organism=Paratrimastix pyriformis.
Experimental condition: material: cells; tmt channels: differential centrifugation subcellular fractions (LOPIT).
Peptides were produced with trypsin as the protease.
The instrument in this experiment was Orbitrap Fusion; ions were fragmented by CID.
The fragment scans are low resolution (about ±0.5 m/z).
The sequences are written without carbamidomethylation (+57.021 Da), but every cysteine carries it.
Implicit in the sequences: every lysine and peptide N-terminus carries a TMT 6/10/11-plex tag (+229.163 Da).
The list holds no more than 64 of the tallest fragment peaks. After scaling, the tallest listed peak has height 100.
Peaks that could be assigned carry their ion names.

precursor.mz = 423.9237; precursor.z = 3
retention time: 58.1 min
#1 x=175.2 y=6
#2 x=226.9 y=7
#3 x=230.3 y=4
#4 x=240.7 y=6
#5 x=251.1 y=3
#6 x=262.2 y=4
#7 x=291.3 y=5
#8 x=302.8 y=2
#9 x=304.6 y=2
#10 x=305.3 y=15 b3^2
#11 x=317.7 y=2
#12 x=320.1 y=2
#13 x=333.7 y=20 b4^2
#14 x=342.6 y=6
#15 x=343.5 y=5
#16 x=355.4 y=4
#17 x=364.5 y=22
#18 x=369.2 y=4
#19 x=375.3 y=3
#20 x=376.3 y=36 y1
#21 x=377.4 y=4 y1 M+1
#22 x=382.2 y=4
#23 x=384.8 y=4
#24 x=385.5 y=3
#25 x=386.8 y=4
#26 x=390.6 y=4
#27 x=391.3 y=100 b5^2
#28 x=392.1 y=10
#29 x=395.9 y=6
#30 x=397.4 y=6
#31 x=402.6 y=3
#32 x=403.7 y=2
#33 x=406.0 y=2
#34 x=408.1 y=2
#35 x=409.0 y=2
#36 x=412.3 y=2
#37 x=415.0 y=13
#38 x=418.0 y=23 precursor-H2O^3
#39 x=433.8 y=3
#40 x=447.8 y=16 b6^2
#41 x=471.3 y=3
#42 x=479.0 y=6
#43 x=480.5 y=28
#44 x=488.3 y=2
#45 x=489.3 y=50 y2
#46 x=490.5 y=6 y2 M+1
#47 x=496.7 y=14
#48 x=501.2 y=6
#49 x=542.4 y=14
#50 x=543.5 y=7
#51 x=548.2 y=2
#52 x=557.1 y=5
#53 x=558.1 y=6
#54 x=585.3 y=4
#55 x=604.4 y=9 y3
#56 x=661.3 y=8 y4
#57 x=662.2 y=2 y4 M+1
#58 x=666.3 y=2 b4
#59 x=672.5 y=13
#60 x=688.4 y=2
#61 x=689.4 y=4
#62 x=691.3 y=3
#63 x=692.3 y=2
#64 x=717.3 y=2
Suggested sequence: IHEGN[+0.9840]LK
Certainty: 99%
Mods: deamidation on N5 | Precursor error: -0.1 ppm | Share of listed intensity explained: 51% | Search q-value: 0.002 | Stretches of unproven order: I1-E3